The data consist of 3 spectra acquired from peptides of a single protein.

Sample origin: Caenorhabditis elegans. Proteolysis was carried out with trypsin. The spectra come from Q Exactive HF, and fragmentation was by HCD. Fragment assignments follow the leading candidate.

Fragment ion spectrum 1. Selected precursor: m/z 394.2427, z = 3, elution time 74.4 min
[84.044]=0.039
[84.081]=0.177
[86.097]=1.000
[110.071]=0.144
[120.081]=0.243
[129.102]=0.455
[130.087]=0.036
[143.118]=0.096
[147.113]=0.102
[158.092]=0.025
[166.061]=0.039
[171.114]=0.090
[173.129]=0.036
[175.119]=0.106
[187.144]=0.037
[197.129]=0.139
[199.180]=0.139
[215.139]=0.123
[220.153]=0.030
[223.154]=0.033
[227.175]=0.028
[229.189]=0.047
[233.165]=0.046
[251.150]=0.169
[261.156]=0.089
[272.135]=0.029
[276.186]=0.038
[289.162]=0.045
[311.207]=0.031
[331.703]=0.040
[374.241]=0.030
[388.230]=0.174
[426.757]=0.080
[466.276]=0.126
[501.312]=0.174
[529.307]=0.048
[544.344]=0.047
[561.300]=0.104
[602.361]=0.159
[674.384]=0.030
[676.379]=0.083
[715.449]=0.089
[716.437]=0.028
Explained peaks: 175.12 y1 | 289.16 y2 | 388.23 y3 | 501.31 y4 | 602.36 y5 | 715.45 y6 | 426.76 y7(2+) | 466.28 b4 | 158.09 y1-NH3 | 272.14 y2-NH3 | 311.21 b3-H2O | 331.70 b6-H2O(2+) | 187.14 int LT-CO | 197.13 int LT-H2O | 215.14 int LT | 223.15 int IH-CO | 251.15 int IH | 84.08 imm(K-NH3) | 86.10 imm(L/I) | 110.07 imm(H)
Peptide call: SKIHLTLVNR
Reliability: 99%
Runners-up: n/a

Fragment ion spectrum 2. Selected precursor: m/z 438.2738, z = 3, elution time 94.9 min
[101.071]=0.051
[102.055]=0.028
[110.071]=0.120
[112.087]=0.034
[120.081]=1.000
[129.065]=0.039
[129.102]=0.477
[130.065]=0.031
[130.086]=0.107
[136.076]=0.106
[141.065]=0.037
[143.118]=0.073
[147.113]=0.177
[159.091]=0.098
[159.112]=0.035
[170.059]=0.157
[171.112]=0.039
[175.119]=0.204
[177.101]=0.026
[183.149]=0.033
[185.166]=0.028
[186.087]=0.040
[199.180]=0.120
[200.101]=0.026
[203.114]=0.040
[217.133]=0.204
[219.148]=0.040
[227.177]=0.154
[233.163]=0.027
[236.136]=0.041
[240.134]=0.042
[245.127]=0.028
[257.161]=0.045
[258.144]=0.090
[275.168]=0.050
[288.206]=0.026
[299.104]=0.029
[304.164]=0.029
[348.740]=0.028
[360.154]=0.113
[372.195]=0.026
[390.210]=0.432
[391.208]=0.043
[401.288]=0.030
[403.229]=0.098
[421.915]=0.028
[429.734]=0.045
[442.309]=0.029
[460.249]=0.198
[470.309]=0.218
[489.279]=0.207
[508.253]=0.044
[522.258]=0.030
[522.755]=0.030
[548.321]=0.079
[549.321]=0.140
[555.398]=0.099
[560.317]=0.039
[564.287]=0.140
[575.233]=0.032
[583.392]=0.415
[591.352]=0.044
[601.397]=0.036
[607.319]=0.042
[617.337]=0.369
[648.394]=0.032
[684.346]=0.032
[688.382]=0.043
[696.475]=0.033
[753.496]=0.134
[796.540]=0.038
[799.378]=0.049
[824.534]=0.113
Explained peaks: 175.12 y1 | 390.21 y4 | 489.28 y5 | 560.32 y6 | 617.34 y7 | 470.31 b4 | 583.39 b5 | 696.48 b6 | 348.74 b6(2+) | 753.50 b7 | 824.53 b8 | 372.20 y4-H2O | 236.14 y5-H2O(2+) | 555.40 a5 | 796.54 a8 | 240.13 int VGT-H2O | 258.14 int VGT | 112.09 imm(R-NH3)
Peptide call: RTLVLLGAVGTGR
Reliability: 99%
Runners-up: n/a

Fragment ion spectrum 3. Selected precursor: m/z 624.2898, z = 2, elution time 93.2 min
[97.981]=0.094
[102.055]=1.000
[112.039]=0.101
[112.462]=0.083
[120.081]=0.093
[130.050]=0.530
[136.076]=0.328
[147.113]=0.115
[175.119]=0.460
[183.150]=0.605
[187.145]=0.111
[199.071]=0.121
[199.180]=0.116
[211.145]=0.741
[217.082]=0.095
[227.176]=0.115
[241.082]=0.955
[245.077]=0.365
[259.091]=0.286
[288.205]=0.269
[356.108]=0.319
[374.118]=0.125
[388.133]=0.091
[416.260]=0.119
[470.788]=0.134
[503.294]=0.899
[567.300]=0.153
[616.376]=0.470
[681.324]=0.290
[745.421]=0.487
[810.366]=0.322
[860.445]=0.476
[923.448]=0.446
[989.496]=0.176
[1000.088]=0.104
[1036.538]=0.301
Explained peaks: 175.12 y1 | 288.21 y2 | 416.26 y3 | 503.29 y4 | 616.38 y5 | 745.42 y6 | 860.45 y7 | 989.50 y8 | 130.05 b1 | 259.09 b2 | 388.13 b3 | 241.08 b2-H2O | 102.06 a1 | 217.08 int ED-CO | 245.08 int ED | 356.11 int EED-H2O | 374.12 int EED
Peptide call: [Acetyl]-SEEDELSQLR
Reliability: 99%
Runners-up: n/a
Probable second peptide in the scan: LPLLESGTMGTK/2 at m/z 623.84, with 147.11 y1 | 211.15 b2 | 681.32 y7 | 810.37 y8 | 923.45 y9 | 1036.54 y10

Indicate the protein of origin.
Guanylate kinase-like domain-containing protein (magu-3, P91182).

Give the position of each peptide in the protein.
SEEDELSQLR (2-11), RTLVLLGAVGTGR (284-296), SKIHLTLVNR (441-450).

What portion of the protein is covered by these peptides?
Coverage = 33/479 residues = 7%.